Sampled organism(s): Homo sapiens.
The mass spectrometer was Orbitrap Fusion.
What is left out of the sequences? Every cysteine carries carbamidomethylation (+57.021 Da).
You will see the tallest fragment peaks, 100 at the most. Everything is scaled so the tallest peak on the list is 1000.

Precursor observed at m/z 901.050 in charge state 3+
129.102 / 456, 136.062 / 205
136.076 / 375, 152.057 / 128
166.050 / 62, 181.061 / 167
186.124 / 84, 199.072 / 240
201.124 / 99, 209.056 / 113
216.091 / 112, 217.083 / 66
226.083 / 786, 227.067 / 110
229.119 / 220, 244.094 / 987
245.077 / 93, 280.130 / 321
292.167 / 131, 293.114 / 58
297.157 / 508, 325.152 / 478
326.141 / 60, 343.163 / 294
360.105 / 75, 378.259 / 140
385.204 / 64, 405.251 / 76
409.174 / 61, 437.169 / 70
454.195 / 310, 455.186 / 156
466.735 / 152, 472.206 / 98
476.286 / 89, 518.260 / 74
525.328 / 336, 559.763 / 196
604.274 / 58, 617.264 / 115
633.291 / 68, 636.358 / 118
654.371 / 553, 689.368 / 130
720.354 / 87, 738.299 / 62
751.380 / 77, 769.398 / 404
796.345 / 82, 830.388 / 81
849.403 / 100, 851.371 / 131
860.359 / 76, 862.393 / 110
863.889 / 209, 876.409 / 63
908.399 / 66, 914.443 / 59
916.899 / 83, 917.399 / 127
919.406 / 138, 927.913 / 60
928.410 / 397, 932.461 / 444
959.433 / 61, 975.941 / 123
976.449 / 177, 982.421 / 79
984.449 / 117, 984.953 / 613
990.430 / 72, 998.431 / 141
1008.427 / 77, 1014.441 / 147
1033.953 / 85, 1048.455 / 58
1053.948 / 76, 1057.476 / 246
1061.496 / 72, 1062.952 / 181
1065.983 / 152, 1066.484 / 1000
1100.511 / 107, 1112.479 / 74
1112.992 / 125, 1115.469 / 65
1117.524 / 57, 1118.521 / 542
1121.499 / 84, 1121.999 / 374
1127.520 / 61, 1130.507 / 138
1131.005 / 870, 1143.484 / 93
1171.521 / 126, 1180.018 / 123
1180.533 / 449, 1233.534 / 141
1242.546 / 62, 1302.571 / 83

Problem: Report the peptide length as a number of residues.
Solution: 21 amino acid residues.

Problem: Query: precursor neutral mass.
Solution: 2700.128 Da, found by subtracting 1.00728 from the m/z and multiplying the difference by 3.

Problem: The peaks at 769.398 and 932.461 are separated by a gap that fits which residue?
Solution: Delta = 163.063; match: tyrosine (Y) (residue mass 163.063).

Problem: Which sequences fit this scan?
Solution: ENVEYIER[+10.0083]EES[+79.9663]DGEYDEFGR[+10.0083]K[+8.0142]
Probability: 0.99

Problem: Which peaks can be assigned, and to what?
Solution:
ion	m/z
imm(Y)	136.076
int VE-CO	201.124
int DE-CO	217.083
b2-H2O	226.083
b2-NH3	227.067
int VE	229.119
b2	244.094
int DE	245.077
int EY	293.114
b3-H2O	325.152
b3	343.163
y3	378.259
y6++	385.204
b4-H2O	454.195
y7++	466.735
b4	472.206
y4	525.328
y9++	559.763
y5-H2O	636.358
y5	654.371
y6-H2O	751.380
y6	769.398
b7-NH3	860.359
y14-H3PO4++	863.889
y7-H2O	914.443
y15-H3PO4++	928.410
y7	932.461
y16-H3PO4++	984.953
y16++	1033.953
y8	1061.496
y17-H3PO4++	1066.484
y9-H2O	1100.511
y17++	1115.469
y9	1118.521
y18-H3PO4++	1131.005
y19-H3PO4++	1180.533
y11-H3PO4	1302.571